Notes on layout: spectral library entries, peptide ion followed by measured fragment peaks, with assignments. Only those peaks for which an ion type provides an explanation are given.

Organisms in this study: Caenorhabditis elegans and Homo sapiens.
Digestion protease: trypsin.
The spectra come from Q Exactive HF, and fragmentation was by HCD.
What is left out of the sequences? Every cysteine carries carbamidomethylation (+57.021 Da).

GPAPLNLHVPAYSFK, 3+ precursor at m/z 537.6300
```text
120.081 <18> = imm F
127.087 <78> = a2+
129.103 <10> = y1-H2O+
130.086 <9> = y1-NH3+
136.076 <8> = imm Y
141.102 <12> = int PA-CO
147.113 <17> = y1+
155.082 <100> = b2+
169.097 <14> = int PA
183.150 <15> = int PL-CO
198.124 <9> = a3+
200.140 <4> = int LN-CO
208.109 <2> = b3-H2O+
209.140 <4> = int HV-CO
211.144 <9> = int PL
226.119 <17> = b3+
228.135 <5> = int LN
237.135 <5> = int HV
251.149 <3> = int LH
276.171 <3> = y2-H2O+
294.181 <14> = y2+
325.187 <26> = int PLN
332.161 <6> = int PAY
350.220 <3> = int LHV
356.687 <5> = y6++
365.194 <6> = int NLH
381.213 <16> = y3+
396.225 <3> = int APLN
400.722 <2> = b8++
419.193 <5> = int PAYS
438.270 <10> = int PLNL
474.752 <4> = y8++
544.276 <8> = y4+
575.332 <19> = int PLNLH
588.315 <7> = y10++
615.314 <6> = y5+
644.856 <3> = y11++
674.398 <14> = int PLNLHV
684.872 <2> = y12-NH3++
693.379 <14> = y12++
694.362 <3> = y6-H2O+
712.368 <61> = y6+
728.901 <4> = y13++
811.439 <14> = y7+
948.502 <10> = y8+
1061.580 <3> = y9+
```
Assignment confidence: confident

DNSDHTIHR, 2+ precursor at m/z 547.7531
```text
86.097 <5> = imm L/I
87.056 <4> = imm N
88.040 <16> = a1+
110.072 <63> = imm H
112.087 <10> = imm R-NH3
157.109 <3> = y1-H2O+
158.092 <8> = y1-NH3+
175.119 <100> = y1+
202.083 <15> = a2+
212.066 <10> = b2-H2O+
213.051 <11> = b2-NH3+
230.077 <35> = b2+
239.112 <4> = int HT
253.093 <5> = int DH
295.152 <6> = y2-NH3+
299.098 <5> = b3-H2O+
300.083 <3> = b3-NH3+
312.178 <37> = y2+
317.110 <3> = b3+
323.183 <26> = y5-H2O++
332.188 <43> = y5++
380.696 <5> = y6-H2O++
389.701 <9> = y6++
424.212 <13> = y7-H2O++
425.262 <28> = y3+
433.217 <20> = y7++
481.237 <7> = y8-H2O++
481.729 <10> = y8-NH3++
490.239 <22> = y8++
526.310 <50> = y4+
538.749 <18> = parent-H2O++
539.242 <22> = parent-NH3++
569.191 <7> = b5+
645.357 <5> = y5-H2O+
646.345 <3> = y5-NH3+
652.234 <7> = b6-H2O+
663.369 <34> = y5+
670.245 <9> = b6+
765.315 <6> = b7-H2O+
778.397 <15> = y6+
865.430 <18> = y7+
920.385 <3> = b8+
```
Assignment confidence: confident

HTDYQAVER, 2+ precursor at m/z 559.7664
```text
84.045 <7> = imm E-H2O
101.071 <6> = imm Q
102.056 <9> = imm E
110.072 <100> = imm H
112.087 <4> = imm R-NH3
136.075 <4> = imm Y
158.092 <4> = y1-NH3+
175.119 <30> = y1+
239.115 <13> = b2+
287.136 <3> = y2-NH3+
304.160 <4> = y2+
550.763 <23> = parent-H2O++
765.389 <14> = y6+
797.348 <2> = b7-H2O+
880.416 <14> = y7+
981.459 <17> = y8+
```
Assignment confidence: confident

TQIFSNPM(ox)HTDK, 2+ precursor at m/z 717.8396
```text
101.071 <2> = imm Q
110.072 <3> = imm H
120.081 <6> = imm F
129.102 <3> = y1-H2O+
130.086 <2> = y1-NH3+
147.113 <4> = y1+
202.119 <5> = a2+
212.102 <6> = b2-H2O+
213.087 <3> = b2-NH3+
214.154 <1> = int QI-CO
230.114 <100> = b2+
233.165 <5> = int IF-CO
239.114 <2> = int HT
242.150 <1> = int QI
261.159 <3> = int IF
262.137 <2> = y2+
326.169 <2> = b3-NH3+
343.197 <15> = b3+
363.188 <4> = y3+
473.208 <2> = y8++
482.238 <4> = y4-H2O+
500.248 <11> = y4+
598.229 <3> = int PM(ox)HTD
603.278 <2> = y10++
658.305 <2> = y11-H2O++
680.337 <14> = y6-CH4SO+
726.323 <2> = y6-H2O+
744.336 <17> = y6+
794.378 <3> = y7-CH4SO+
858.382 <3> = y7+
881.413 <11> = y8-CH4SO+
945.412 <10> = y8+
1028.479 <18> = y9-CH4SO+
1074.460 <3> = y9-H2O+
1092.474 <13> = y9+
1141.560 <11> = y10-CH4SO+
1205.573 <10> = y10+
```
Assignment confidence: confident

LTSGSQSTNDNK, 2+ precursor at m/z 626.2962
```text
87.056 <36> = imm N
101.071 <12> = imm Q
129.102 <74> = y1-H2O+
130.087 <24> = y1-NH3+
147.113 <64> = y1+
187.144 <100> = a2+
197.129 <32> = b2-H2O+
215.139 <43> = b2+
244.131 <8> = y2-NH3+
261.157 <29> = y2+
284.161 <17> = b3-H2O+
376.184 <14> = y3+
395.174 <7> = y7-NH3++
490.228 <19> = y4+
591.270 <25> = y5+
678.306 <59> = y6+
789.333 <11> = y7-NH3+
806.374 <11> = y7+
893.393 <17> = y8+
950.413 <30> = y9+
1037.455 <66> = y10+
1138.501 <10> = y11+
```
Assignment confidence: confident